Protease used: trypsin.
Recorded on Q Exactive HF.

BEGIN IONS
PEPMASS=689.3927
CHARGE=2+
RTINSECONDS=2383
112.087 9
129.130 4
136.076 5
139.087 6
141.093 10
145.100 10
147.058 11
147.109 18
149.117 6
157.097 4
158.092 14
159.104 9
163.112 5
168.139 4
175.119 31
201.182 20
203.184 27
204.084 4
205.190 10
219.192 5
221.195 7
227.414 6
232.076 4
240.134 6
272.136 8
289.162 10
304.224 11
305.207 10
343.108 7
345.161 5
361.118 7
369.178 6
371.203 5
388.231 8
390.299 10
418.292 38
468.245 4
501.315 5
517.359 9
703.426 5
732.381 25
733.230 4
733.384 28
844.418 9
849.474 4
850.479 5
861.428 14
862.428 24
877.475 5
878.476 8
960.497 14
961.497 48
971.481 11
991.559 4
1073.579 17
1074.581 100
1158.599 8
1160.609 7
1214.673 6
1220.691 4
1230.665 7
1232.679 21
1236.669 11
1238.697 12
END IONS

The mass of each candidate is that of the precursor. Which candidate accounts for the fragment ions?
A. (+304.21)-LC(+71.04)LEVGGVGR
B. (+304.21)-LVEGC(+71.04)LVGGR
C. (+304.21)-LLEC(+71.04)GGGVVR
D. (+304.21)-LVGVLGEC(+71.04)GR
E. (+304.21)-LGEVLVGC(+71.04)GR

The answer is B.

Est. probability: 0.90
Fragment matches: 418.292 is b1, 175.119 is y1, 732.381 is y7, 158.092 is y1-NH3, 960.497 is y9, 861.428 is y8, 289.162 is y3, 390.299 is a1, 112.087 is R-NH3 immonium, 517.359 is b2, 388.231 is y4, 272.136 is y3-NH3, 343.108 is internal EGC(+71.04)-H2O, 361.118 is internal EGC(+71.04), 877.475 is b5, 501.315 is y5, 371.203 is y4-NH3, 345.161 is internal GC(+71.04)L, 703.426 is b4